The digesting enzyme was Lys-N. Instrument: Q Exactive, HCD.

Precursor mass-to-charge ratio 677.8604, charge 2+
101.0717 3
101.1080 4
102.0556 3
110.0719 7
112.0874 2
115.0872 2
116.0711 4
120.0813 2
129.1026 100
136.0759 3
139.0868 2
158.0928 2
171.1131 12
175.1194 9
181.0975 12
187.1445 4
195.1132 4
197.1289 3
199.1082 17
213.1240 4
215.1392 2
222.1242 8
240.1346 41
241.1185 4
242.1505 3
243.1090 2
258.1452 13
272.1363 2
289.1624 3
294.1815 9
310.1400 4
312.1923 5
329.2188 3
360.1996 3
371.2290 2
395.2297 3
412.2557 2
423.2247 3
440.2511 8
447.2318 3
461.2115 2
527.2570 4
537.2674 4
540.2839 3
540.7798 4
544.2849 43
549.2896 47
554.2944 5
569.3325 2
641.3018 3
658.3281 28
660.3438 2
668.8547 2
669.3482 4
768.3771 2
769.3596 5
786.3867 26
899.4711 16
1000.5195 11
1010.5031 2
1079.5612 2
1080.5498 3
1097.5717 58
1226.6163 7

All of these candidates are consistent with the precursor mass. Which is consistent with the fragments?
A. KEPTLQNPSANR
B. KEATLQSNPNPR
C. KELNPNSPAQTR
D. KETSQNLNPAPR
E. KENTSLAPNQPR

Answer: A
Ion types: b and y; matched: 14 for A, 5 for B, 8 for C, 6 for D and 5 for E.

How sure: 0.99
What each peak is: {"Imm-Q": 101.0717, "a1": 101.1080, "Imm-E": 102.0556, "Imm-R-NH3": 112.0874, "y1-NH3": 158.0928, "PT-CO internal": 171.1131, "y1": 175.1194, "PT-H2O internal": 181.0975, "TL-CO internal": 187.1445, "TL-H2O internal": 197.1289, "PT internal": 199.1082, "TL internal": 215.1392, "b2-H2O": 240.1346, "b2-NH3": 241.1185, "LQ internal": 242.1505, "QN internal": 243.1090, "b2": 258.1452, "y2-NH3": 272.1363, "y2": 289.1624, "PTL-H2O internal": 294.1815, "PTL internal": 312.1923, "y3": 360.1996, "PTLQ internal": 440.2511, "y4": 447.2318, "y5-NH3": 527.2570, "y10-H2O²⁺": 540.2839, "y10-NH3²⁺": 540.7798, "y5": 544.2849, "y10²⁺": 549.2896, "PTLQN internal": 554.2944, "b5": 569.3325, "y6-NH3": 641.3018, "y6": 658.3281, "prec-H2O²⁺": 668.8547, "prec-NH3²⁺": 669.3482, "y7-H2O": 768.3771, "y7-NH3": 769.3596, "y7": 786.3867, "y8": 899.4711, "y9": 1000.5195, "y10-H2O": 1079.5612, "y10-NH3": 1080.5498, "y10": 1097.5717, "y11": 1226.6163}